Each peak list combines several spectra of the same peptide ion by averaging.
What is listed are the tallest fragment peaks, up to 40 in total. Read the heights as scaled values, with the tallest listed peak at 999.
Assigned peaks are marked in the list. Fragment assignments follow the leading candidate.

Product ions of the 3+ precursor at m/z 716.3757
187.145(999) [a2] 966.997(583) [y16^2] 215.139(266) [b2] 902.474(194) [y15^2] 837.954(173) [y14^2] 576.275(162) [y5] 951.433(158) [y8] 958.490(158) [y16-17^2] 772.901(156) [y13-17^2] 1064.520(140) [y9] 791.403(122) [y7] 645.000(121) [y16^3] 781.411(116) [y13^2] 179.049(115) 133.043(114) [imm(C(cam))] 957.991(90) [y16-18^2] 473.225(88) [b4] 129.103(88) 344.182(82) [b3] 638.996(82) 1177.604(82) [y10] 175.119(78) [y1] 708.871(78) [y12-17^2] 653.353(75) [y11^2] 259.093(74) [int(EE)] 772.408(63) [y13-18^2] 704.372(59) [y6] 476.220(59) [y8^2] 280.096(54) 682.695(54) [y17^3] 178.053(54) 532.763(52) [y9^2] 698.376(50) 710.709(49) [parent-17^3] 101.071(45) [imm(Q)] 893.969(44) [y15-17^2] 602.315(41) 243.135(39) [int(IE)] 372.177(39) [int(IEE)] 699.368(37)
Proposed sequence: TIEELQQKILC[Carbamidomethyl]SKSENAR
Confidence in the match: confident, 99%
Theoretical neutral mass: 2146.1052 Da | Explained intensity: 90% | Bonds covered: 13 of 17

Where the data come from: The sample derives from Homo sapiens. Dissociation method: HCD.